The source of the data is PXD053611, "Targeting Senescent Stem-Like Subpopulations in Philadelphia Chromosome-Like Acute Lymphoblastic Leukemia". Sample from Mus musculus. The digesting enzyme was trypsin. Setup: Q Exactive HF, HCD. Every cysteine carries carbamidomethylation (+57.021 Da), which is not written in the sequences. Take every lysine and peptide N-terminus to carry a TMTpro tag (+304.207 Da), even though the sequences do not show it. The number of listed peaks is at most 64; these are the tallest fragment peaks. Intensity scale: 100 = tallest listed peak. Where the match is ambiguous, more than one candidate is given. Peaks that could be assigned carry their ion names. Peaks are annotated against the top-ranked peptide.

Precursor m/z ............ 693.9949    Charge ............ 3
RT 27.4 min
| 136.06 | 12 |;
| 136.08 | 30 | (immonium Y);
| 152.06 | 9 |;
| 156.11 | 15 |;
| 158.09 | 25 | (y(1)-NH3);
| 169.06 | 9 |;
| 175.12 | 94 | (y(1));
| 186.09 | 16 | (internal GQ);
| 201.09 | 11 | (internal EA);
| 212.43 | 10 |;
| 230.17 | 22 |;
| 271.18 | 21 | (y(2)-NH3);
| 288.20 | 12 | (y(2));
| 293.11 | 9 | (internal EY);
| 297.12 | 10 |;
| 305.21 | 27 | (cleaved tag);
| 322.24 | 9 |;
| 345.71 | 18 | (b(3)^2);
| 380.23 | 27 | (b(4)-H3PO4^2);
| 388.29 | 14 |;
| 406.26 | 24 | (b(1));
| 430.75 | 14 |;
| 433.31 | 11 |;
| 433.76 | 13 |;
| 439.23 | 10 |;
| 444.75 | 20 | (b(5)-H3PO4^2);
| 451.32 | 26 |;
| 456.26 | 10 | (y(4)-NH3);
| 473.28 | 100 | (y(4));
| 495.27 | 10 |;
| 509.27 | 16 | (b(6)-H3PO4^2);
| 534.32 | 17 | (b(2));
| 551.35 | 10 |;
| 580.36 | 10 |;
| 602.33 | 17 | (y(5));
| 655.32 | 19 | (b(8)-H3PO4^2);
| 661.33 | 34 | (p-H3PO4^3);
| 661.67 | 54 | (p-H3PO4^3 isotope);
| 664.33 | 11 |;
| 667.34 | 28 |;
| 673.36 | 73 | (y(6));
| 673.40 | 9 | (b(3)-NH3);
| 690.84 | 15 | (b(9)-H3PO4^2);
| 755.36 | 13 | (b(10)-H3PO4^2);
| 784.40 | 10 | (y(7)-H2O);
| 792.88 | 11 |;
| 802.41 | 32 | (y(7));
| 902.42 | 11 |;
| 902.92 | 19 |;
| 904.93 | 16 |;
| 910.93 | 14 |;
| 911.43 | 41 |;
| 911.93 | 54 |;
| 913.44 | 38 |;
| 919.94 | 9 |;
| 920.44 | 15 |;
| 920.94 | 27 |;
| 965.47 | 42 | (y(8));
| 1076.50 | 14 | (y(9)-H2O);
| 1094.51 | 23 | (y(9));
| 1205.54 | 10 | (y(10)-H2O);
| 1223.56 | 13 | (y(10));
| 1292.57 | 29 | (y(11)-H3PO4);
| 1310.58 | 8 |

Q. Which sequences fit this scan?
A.
1. TQRS[Phospho]EEYEAEGQLR	0.99

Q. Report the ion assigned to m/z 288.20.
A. The peak at m/z 288.20 is assigned to y(2), which represents the last 2 residues (LR), charge 1+.

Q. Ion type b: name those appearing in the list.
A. b1, b2 and b3.